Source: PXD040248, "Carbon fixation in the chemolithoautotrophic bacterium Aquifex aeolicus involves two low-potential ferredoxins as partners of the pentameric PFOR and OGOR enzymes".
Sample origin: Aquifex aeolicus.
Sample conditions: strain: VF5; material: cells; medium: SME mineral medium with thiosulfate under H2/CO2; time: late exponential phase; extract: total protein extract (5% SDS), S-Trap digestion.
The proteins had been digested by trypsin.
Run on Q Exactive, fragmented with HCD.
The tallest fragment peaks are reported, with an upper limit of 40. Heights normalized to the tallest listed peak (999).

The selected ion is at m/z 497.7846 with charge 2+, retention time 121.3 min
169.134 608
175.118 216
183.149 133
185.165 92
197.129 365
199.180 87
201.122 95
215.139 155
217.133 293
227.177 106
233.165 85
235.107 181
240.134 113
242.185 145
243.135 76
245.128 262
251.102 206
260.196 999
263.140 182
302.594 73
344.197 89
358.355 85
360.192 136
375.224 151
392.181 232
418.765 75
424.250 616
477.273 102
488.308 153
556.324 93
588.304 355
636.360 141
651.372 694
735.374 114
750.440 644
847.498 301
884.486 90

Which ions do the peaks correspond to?
| m/z | ion |
|---|---|
| 260.196 | y2 |
| 375.224 | y3 |
| 488.308 | y4 |
| 651.372 | y5 |
| 750.440 | y6 |
| 847.498 | y7 |
| 424.250 | y7^2 |
| 245.128 | b2 |
| 344.197 | b3 |
| 735.374 | b6 |
| 242.185 | y2-H2O |
| 217.133 | a2 |
| 169.134 | int. PV-CO |
| 197.129 | int. PV |
| 263.140 | int. VY |
| 360.192 | int. PVY |
| 392.181 | int. YLD |
| 588.304 | int. PVYLD |

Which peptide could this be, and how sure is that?
FPVYLDLK
ID confidence: 0.99

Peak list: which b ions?
b2, b3 and b6.